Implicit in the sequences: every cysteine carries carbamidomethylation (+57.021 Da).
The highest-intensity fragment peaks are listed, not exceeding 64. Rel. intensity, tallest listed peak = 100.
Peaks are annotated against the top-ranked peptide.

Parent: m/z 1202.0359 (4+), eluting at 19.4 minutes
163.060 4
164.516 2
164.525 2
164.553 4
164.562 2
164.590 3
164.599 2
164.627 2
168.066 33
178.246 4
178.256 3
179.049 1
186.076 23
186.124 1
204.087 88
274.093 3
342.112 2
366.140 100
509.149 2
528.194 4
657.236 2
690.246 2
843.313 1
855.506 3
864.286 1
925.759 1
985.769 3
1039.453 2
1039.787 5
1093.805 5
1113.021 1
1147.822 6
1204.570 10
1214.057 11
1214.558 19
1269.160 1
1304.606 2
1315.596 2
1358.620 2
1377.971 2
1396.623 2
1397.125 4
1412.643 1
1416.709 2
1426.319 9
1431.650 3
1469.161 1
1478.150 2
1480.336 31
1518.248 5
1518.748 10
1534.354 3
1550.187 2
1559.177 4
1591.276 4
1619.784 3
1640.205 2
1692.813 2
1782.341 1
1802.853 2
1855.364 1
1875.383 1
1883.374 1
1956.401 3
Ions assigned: no assignments
Candidate: no confident match
Neutral mass: 4804.114 Da

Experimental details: Species: Homo sapiens. Sample conditions: material: blood plasma IgG; clinical group: healthy control. The proteins underwent trypsin digestion. Setup: Orbitrap Fusion Lumos, HCD.